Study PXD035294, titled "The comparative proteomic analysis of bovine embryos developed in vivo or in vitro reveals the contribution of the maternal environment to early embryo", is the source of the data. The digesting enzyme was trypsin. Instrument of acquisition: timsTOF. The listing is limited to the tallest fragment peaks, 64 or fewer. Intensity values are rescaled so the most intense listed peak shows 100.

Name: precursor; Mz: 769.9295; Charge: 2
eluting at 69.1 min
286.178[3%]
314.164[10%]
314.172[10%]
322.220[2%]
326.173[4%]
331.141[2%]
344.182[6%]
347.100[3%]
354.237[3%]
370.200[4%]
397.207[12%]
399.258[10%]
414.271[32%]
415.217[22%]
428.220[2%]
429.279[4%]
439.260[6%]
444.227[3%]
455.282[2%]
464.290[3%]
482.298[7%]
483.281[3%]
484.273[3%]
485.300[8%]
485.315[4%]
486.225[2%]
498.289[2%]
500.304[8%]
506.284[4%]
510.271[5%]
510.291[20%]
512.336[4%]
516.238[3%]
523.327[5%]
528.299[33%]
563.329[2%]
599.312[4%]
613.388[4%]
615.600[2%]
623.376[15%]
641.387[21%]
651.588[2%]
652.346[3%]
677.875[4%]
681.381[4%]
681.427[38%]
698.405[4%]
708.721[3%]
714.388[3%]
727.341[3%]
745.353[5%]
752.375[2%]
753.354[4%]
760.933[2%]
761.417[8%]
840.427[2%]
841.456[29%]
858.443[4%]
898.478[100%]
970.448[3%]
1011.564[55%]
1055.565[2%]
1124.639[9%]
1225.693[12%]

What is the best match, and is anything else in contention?
ALETLLGC[+57.0215]PVAPVAK - secure, 99%

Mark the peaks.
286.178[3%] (a(3))
314.164[10%] (unknown)
314.172[10%] (b(3))
322.220[2%] (unknown)
326.173[4%] (unknown)
331.141[2%] (int LGC[+57.0215])
344.182[6%] (int LET)
347.100[3%] (unknown)
354.237[3%] (unknown)
370.200[4%] (unknown)
397.207[12%] (b(4)-H2O)
399.258[10%] (unknown)
414.271[32%] (y(4))
415.217[22%] (b(4))
428.220[2%] (unknown)
429.279[4%] (unknown)
439.260[6%] (unknown)
444.227[3%] (int LLGC[+57.0215])
455.282[2%] (unknown)
464.290[3%] (unknown)
482.298[7%] (unknown)
483.281[3%] (unknown)
484.273[3%] (unknown)
485.300[8%] (unknown)
485.315[4%] (y(5))
486.225[2%] (unknown)
498.289[2%] (unknown)
500.304[8%] (a(5))
506.284[4%] (y(10)++)
510.271[5%] (unknown)
510.291[20%] (b(5)-H2O)
512.336[4%] (unknown)
516.238[3%] (unknown)
523.327[5%] (unknown)
528.299[33%] (b(5))
563.329[2%] (unknown)
599.312[4%] (unknown)
613.388[4%] (a(6))
615.600[2%] (unknown)
623.376[15%] (b(6)-H2O)
641.387[21%] (b(6))
651.588[2%] (unknown)
652.346[3%] (unknown)
677.875[4%] (y(13)++)
681.381[4%] (unknown)
681.427[38%] (y(7))
698.405[4%] (b(7))
708.721[3%] (unknown)
714.388[3%] (unknown)
727.341[3%] (unknown)
745.353[5%] (unknown)
752.375[2%] (unknown)
753.354[4%] (unknown)
760.933[2%] (prec-H2O++)
761.417[8%] (prec-NH3++)
840.427[2%] (b(8)-H2O)
841.456[29%] (y(8))
858.443[4%] (b(8))
898.478[100%] (y(9))
970.448[3%] (unknown)
1011.564[55%] (y(10))
1055.565[2%] (unknown)
1124.639[9%] (y(11))
1225.693[12%] (y(12))

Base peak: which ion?
m/z 898.478 = y(9); the last 9 residues (GCPVAPVAK), charge 1+.

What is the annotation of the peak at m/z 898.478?
What appears at m/z 898.478 is y(9), namely the last 9 residues (GCPVAPVAK), charge 1+.

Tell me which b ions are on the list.
b3, b4, b5, b6, b7 and b8.